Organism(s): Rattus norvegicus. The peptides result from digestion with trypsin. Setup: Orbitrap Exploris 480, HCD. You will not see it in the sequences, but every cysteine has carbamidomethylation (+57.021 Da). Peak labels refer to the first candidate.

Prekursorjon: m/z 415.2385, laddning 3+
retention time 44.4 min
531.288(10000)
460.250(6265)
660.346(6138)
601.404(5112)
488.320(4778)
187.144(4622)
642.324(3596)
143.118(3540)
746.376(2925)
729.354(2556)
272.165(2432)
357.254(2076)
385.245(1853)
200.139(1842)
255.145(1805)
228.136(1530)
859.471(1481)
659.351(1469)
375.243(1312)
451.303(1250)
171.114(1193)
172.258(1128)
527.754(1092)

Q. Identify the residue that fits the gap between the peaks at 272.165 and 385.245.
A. The peaks are 113.080 apart, matching leucine or isoleucine (L/I) with residue mass 113.084.

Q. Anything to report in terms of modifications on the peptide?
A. No, none to report.

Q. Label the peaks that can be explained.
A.
460.25,y4
531.29,y5
659.35,y6
746.38,y7
859.47,y8
272.17,b3
385.25,b4
255.15,y2-NH3
642.32,y6-NH3
729.35,y7-NH3
187.14,a2
143.12,int(LG-CO)
171.11,int(LG)

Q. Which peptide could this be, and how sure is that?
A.
1. TLGIISQASTPR (near certain)

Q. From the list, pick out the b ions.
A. b3 and b4.

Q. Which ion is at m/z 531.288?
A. m/z 531.288 is labelled y5, which refers to the last 5 residues (ASTPR), charge 1+.